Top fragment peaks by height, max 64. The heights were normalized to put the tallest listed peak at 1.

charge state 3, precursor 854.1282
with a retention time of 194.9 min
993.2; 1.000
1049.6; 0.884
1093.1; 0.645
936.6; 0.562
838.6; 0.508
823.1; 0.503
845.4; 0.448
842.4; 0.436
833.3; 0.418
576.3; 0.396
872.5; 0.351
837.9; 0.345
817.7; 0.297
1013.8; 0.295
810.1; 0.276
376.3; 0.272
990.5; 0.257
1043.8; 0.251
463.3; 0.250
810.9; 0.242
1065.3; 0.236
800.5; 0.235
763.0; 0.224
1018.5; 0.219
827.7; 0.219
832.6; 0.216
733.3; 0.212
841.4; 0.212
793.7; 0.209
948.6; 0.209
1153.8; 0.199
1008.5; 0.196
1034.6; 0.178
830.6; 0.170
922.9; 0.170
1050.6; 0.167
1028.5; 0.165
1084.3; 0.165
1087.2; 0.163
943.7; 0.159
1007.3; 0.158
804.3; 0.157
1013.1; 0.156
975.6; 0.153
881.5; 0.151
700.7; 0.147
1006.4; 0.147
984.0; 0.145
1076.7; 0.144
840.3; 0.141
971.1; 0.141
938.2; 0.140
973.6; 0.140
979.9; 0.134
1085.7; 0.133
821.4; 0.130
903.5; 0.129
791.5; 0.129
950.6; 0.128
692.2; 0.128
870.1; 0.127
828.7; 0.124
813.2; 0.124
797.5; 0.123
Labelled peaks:
y(1)	376.3
y(2)	463.3
y(3)	576.3
y(5)	817.7
y(13)++	830.6
b(13)++	823.1
b(14)++	872.5
b(15)++	936.6
b(16)++	993.2
b(17)++	1049.6
b(18)++	1093.1
y(5)-NH3	800.5
Proposed peptide: (tmt)-GHYGAWEVITGDEVQILSK(tmt), 0.90
Modifications: a TMT 6/10/11-plex tag on the N-terminus and a TMT 6/10/11-plex tag on K19; Error: -4.3 ppm; Explained intensity: 35%; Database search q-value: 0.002; Order not fixed by the main ion series: G1-W6, E7-E13

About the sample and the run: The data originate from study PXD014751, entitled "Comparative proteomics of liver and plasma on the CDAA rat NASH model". Sample species: Rattus norvegicus. Recorded for this sample: strain: Han Wistar (RjHan:WI); time: 12 weeks on diet; diet: CDAA and CSAA animals mixed in one TMT plex. Digestion: trypsin. The mass spectrometer used was Orbitrap Fusion Lumos, with CID as the fragmentation method. The fragment scans are low resolution (about ±0.5 m/z).